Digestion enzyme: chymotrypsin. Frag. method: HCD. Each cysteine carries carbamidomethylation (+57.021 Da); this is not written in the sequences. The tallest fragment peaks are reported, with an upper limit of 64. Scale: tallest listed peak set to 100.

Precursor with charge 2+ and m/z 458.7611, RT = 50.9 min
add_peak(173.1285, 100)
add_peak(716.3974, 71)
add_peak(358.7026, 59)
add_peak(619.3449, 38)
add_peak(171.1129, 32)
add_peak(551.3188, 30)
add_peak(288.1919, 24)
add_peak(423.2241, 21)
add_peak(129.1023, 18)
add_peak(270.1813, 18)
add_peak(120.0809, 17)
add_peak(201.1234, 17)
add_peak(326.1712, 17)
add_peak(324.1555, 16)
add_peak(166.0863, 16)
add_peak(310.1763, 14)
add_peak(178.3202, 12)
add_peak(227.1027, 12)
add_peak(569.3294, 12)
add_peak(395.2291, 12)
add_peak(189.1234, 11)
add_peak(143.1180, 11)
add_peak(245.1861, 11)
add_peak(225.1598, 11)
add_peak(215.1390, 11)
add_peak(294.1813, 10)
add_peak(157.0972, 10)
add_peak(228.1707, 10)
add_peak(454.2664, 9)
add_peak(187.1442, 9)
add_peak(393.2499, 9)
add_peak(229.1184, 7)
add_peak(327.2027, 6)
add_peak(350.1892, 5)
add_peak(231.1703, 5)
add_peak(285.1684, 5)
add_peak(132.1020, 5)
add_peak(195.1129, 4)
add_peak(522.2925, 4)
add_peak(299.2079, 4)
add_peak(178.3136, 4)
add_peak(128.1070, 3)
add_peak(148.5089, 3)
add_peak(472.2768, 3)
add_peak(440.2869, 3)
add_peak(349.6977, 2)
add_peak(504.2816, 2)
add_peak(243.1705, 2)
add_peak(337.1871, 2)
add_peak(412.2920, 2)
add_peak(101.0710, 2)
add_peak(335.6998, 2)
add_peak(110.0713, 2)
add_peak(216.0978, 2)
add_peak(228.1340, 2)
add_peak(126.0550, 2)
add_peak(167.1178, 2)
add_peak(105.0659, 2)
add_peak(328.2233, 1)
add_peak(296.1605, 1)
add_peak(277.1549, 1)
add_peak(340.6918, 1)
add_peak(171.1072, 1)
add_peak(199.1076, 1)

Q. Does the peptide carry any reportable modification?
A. No, there is none to report.

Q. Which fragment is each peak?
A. 166.0863 y1 +F; 294.1813 y2 +K; 393.2499 y3 +V; 522.2925 y4 +E; 619.3449 y5 +P; 310.1763 y5++; 716.3974 y6 +P; 358.7026 y6++; 201.1234 b2 +SI; 395.2291 b4 +PP; 277.1549 y2-NH3; 504.2816 y4-H2O; 349.6977 y6-H2O++; 350.1892 y6-NH3++; 173.1285 a2; 270.1813 a3; 167.1178 internal PP-CO; 195.1129 internal PP; 199.1076 internal PE-CO; 227.1027 internal PE; 228.1707 internal VK; 229.1184 internal EV; 324.1555 internal PPE; 326.1712 internal PEV; 423.2241 internal PPEV; 454.2664 internal PEVK; 551.3188 internal PPEVK; 120.0809 Imm-F

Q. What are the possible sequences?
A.
- SIPPEVKF, secure

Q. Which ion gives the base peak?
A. Assignment for m/z 173.1285: a2, i.e. the first 2 residues (SI), charge 1+, minus CO.

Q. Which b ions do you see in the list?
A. b2 and b4.

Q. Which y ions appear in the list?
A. y1, y2, y3, y4, y5 and y6.

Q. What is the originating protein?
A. Alpha-1-antitrypsin (SERPINA1, P01009), residues 383 to 390.